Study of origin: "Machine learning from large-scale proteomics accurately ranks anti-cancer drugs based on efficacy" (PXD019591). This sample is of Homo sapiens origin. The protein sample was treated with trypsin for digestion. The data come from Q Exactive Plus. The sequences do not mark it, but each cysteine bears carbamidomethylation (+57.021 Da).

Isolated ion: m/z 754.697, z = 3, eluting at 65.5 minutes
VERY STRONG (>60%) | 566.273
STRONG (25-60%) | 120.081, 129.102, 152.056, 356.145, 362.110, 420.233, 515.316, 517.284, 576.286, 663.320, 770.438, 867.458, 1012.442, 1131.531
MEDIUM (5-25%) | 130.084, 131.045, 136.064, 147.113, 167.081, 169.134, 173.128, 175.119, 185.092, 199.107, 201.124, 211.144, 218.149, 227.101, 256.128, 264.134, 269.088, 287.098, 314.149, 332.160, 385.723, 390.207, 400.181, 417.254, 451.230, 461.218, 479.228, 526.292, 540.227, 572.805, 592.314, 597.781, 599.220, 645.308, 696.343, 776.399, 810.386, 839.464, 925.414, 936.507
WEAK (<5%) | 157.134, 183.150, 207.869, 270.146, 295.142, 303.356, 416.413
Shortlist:
- IPSFFPSPEEPPS(ph)PSAPSIAK [confident, 99%]
PTMs: phosphorylation on S13; Matched intensity: 60%; Backbone bonds with an ion: 8 of 20; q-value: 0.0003; Protein: A-kinase anchor protein 13 (AKAP13, Q12802); Position in protein: 2697-2717; Protein's organism: Homo sapiens; Precursor neutral mass: 2261.069 Da; Residues the ladder does not order: I1-P2, S3-F5, P6-S7, P8-E10, P11-S13, P14-A16, P17-I19
What each peak is: 566.273 y11^2+ | 770.438 y8 | 515.316 y5 | 420.233 y9-H3PO4^2+ | 1131.531 b10 | 120.081 F immonium | 517.284 y11-H3PO4^2+ | 129.102 y1-H2O | 356.145 internal PEE | 362.110 internal PPS(ph) | 479.228 internal PSFF | 218.149 y2 | 936.507 y10-H3PO4 | 592.314 b5 | 167.081 internal PS-H2O | 540.227 internal PSPEE | 385.723 y8^2+ | 227.101 internal PE | 185.092 internal PS | 147.113 y1 | 839.464 y9-H3PO4 | 776.399 b7 | 314.149 internal PSF-H2O | 199.107 internal PE-CO | 130.084 y1-NH3 | 201.124 y2-NH3 | 332.160 internal PSF | 256.128 internal PSA | 211.144 b2 | 295.142 internal FF | 183.150 a2